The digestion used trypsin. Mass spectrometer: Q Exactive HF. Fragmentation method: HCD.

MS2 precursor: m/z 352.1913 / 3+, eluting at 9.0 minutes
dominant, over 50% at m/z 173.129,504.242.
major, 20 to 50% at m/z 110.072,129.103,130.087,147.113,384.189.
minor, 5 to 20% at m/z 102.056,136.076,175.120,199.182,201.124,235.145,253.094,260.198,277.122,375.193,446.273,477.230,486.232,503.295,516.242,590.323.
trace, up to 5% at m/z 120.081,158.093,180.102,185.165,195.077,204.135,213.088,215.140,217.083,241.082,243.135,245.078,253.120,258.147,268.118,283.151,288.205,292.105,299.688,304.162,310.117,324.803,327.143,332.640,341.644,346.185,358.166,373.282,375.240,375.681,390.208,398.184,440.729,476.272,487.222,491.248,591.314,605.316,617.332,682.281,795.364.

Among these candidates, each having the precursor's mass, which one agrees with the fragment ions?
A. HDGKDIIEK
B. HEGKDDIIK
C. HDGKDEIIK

C
Per candidate, the matched b and y ions number 5 for A, 7 for B and 10 for C.

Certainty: 99%
Explained peaks: y1 (147.113) | y2 (260.198) | y3 (373.282) | b2 (253.094) | b3 (310.117) | b5 2+ (277.122) | b6 (682.281) | b6 2+ (341.644) | b7 (795.364) | b7 2+ (398.184) | y1-H2O (129.103) | y1-NH3 (130.087) | b3-H2O (292.105) | b5-H2O 2+ (268.118) | b6-H2O 2+ (332.640) | prec-H2O 3+ (346.185) | imm. E (102.056) | imm. H (110.072)